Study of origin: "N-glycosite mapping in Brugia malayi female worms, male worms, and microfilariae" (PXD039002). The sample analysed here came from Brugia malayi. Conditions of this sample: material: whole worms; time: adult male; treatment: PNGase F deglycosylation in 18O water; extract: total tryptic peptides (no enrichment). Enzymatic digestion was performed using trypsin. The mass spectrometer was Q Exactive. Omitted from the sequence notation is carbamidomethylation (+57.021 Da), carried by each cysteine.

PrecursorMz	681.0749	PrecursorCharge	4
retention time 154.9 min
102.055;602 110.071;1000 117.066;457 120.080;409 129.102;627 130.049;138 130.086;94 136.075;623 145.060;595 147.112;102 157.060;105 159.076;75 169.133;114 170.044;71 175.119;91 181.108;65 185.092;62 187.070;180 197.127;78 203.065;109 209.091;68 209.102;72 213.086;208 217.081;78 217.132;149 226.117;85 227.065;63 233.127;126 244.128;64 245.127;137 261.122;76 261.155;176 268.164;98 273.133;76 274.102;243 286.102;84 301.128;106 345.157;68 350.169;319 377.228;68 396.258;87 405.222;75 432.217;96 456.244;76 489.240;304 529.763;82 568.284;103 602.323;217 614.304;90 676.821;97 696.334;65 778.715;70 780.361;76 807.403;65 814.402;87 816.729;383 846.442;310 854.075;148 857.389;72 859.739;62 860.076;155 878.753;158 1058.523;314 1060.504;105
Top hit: SGEN[Deamidated]SDTYLKPVAHYPDPFLGGNNK - fair, 75%; something unlisted - speculative, 25%
Peak assignments:
| m/z | ion |
|---|---|
| 147.112 | y1 |
| 261.155 | y2 |
| 432.217 | y4 |
| 489.240 | y5 |
| 602.323 | y6 |
| 846.442 | y8 |
| 1058.523 | y10 |
| 529.763 | y10²⁺ |
| 816.729 | y22³⁺ |
| 859.739 | y23³⁺ |
| 878.753 | y24³⁺ |
| 145.060 | b2 |
| 274.102 | b3 |
| 129.102 | y1-H2O |
| 130.086 | y1-NH3 |
| 244.128 | y2-NH3 |
| 117.066 | a2 |
| 676.821 | precursor-NH3⁴⁺ |
| 159.076 | internal GE-CO |
| 169.133 | internal PV-CO |
| 181.108 | internal AH-CO |
| 185.092 | internal PD-CO |
| 187.070 | internal GE |
| 197.127 | internal PV |
| 203.065 | internal N[Deamidated]S |
| 209.102 | internal AH |
| 213.086 | internal PD |
| 217.081 | internal DT |
| 217.132 | internal PF-CO |
| 233.127 | internal YP-CO |
| 245.127 | internal PF |
| 261.122 | internal YP |
| 268.164 | internal PVA |
| 273.133 | internal HY-CO |
| 301.128 | internal HY |
| 396.258 | internal KPVA |
| 405.222 | internal PVAH |
| 568.284 | internal PVAHY |
| 102.055 | Imm-E |
| 110.071 | Imm-H |
| 120.080 | Imm-F |
| 136.075 | Imm-Y |
| 860.076 | y23³⁺ iso1 |